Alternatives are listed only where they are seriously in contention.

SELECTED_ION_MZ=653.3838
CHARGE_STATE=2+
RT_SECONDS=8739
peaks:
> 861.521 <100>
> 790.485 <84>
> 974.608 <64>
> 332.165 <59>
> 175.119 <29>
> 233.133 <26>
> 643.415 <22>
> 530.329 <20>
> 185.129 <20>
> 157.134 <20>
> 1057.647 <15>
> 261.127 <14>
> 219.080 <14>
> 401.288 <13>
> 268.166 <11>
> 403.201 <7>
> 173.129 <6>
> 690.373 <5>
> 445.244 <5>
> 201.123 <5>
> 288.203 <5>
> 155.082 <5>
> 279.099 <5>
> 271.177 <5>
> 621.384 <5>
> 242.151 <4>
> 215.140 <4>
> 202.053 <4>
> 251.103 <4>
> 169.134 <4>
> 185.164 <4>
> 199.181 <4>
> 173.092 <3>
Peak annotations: 157.134 = a2, 175.119 = y1, 185.129 = b2, 219.080 = int AM[Oxidation], 233.133 = int M[Oxidation]L-CO, 261.127 = int M[Oxidation]L, 268.166 = b3-CH4SO, 271.177 = y2-NH3, 288.203 = y2, 332.165 = b3, 401.288 = y3, 403.201 = int AM[Oxidation]LA, 445.244 = b4, 530.329 = y4, 621.384 = p-CH4SO²⁺, 643.415 = y5, 790.485 = y6, 861.521 = y7, 974.608 = y8, 1057.647 = y9-CH4SO
Matches:
1. LAM[Oxidation]LAFLELIR | confident, 99%
Chemical formula: C61H104N14O15S; Calculated mass: 1304.7526 Da; Explained intensity: 91%; Protein match: Fucoxanthin-chlorophyll a-c binding protein, plastid (Lhcf11, B8BVI1); Location: 160-170; Order not fixed by the main ion series: L1-A2

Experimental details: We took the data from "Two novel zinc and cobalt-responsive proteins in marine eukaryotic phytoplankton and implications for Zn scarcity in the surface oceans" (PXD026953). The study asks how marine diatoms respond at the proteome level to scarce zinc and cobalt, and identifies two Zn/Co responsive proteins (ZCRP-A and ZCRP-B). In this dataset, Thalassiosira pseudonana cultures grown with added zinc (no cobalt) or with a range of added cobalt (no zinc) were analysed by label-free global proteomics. Sample details: organism: Thalassiosira pseudonana; strain: CCMP1335; material: whole cells; treatment: cobalt added (no zinc); time: log phase; medium: EDTA-buffered trace metal seawater medium. enzyme=trypsin. Acquisition instrument: Q Exactive.